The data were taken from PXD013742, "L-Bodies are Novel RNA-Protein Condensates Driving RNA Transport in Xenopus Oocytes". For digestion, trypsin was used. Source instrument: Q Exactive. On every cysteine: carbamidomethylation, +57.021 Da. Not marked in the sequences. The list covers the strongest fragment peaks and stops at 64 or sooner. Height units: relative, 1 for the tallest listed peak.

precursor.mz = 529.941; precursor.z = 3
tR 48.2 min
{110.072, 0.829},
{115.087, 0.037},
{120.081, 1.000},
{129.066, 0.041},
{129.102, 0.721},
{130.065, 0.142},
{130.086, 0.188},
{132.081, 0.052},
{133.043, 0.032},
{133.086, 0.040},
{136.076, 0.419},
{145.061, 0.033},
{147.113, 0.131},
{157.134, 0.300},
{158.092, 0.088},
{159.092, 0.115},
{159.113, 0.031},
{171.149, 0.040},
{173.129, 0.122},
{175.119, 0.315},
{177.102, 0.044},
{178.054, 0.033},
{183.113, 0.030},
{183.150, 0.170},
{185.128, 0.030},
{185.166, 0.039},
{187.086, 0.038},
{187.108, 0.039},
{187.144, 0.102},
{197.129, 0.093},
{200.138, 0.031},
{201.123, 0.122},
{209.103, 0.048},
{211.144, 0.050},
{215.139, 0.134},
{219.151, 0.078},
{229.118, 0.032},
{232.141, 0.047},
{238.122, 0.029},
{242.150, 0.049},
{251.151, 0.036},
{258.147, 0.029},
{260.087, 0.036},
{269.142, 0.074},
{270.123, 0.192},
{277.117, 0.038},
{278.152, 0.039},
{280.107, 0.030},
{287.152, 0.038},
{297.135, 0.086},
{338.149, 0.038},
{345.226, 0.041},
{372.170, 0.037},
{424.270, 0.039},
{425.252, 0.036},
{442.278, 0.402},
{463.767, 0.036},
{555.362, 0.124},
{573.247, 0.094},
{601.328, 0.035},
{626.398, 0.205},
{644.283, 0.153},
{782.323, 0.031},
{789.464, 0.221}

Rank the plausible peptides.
{"QWFEAHYALPLGR": "99%"}

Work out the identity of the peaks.
110.07 imm(H), 120.08 imm(F), 136.08 imm(Y), 157.13 int(AL-CO), 158.09 y1-NH3, 159.09 imm(W), 175.12 y1, 183.15 int(LP-CO), 185.13 int(AL), 209.10 int(AH), 211.14 int(LP), 232.14 y2, 277.12 int(FE), 287.15 a2, 297.14 b2-H2O, 338.15 int(EAH), 345.23 y3, 372.17 int(AHY), 424.27 y4-H2O, 425.25 y4-NH3, 442.28 y4, 463.77 y8++, 555.36 y5, 573.25 b4-H2O, 626.40 y6, 644.28 b5-H2O, 782.32 b6-NH3, 789.46 y7

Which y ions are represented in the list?
y1, y2, y3, y4, y5, y6, y7 and y8.

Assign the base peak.
m/z 120.081 is assigned as imm(F), that is, the immonium ion of phenylalanine.

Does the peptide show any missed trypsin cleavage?
No.